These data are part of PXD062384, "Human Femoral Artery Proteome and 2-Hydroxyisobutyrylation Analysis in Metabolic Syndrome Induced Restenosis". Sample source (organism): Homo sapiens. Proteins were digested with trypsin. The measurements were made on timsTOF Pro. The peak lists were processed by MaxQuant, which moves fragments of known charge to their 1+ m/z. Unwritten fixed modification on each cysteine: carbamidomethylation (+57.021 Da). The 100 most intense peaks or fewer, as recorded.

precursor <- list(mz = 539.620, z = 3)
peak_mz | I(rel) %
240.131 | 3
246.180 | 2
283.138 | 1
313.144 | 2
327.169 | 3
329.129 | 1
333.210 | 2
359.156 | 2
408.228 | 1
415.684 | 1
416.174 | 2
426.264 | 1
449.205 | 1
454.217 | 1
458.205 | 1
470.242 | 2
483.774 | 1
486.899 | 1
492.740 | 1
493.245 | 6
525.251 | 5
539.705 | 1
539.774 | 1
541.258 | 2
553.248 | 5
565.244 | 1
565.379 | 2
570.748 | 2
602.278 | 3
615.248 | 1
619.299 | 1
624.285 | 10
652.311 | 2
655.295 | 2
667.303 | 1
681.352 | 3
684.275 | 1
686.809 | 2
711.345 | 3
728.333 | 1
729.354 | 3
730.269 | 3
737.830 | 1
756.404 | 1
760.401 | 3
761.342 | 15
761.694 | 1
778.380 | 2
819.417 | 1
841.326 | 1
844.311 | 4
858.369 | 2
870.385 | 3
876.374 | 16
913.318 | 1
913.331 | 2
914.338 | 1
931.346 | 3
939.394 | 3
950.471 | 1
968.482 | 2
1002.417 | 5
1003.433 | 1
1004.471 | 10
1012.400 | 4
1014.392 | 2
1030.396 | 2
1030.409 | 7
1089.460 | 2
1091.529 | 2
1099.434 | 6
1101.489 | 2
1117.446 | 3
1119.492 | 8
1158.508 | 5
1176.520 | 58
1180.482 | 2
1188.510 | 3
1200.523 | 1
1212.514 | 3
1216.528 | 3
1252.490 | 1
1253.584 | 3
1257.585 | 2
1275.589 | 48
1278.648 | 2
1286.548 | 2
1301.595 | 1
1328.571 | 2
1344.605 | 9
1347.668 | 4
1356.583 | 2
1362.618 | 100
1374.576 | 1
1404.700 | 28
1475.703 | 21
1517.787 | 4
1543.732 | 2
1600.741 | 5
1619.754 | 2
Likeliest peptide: VIGAGKSWHKACFR
ID confidence: probable, 90%
Next best: none found
Mods: only the fixed ones
Molecular formula: C73H113N23O17S
Bonds covered: 7 of 13
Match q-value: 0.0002
Source protein: Cysteine and glycine-rich protein 1 (CSRP1, P21291)
Location: 132-145
Organism: Homo sapiens
Peak annotations: y(4) at 553.248, y(5) at 681.352, y(7) at 1004.471, y(8) at 1091.529, y(11) at 1347.668, y(12) at 1404.700, y(13) at 1517.787, b(12)-NH3 at 1278.648